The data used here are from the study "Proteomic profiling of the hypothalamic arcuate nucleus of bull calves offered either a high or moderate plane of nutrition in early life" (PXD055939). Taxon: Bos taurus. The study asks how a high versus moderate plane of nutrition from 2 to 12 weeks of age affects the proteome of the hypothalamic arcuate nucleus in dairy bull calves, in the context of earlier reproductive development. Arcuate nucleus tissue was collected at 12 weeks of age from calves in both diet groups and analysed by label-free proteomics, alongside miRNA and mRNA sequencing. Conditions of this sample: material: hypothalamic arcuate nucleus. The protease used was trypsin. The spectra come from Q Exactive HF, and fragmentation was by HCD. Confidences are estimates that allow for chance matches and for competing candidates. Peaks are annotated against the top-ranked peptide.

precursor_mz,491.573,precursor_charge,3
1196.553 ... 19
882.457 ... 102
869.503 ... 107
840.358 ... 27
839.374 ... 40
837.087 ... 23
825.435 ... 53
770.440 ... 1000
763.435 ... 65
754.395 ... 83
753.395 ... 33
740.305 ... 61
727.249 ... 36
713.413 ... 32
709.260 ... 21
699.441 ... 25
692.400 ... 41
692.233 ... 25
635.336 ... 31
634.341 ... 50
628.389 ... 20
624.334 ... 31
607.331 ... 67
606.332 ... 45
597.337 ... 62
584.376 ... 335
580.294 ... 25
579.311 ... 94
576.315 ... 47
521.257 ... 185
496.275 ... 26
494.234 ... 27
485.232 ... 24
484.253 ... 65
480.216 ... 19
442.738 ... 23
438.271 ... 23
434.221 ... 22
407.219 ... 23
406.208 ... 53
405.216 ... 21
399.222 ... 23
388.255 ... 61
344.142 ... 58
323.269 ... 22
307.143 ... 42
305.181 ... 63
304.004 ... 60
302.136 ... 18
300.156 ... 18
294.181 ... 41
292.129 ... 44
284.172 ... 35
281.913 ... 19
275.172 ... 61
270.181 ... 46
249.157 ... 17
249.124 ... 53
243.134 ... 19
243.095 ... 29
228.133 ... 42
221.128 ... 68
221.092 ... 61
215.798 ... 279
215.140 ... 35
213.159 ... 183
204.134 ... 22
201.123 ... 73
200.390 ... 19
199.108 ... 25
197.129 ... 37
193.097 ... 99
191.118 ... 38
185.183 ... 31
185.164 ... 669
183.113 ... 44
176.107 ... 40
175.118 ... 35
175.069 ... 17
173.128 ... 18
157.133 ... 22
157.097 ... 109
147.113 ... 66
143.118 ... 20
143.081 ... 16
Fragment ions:
147.11 → y1 +K
204.13 → y2 +G
305.18 → y3 +T
434.22 → y4 +E
521.26 → y5 +S
634.34 → y6 +I
344.14 → b3 +DLN[Deamidated]
740.31 → b6 +HVC[Carbamidomethyl]
839.37 → b7 +V
201.12 → a2
Match: DLN[Deamidated]HVC[Carbamidomethyl]VISETGK - likely, 80%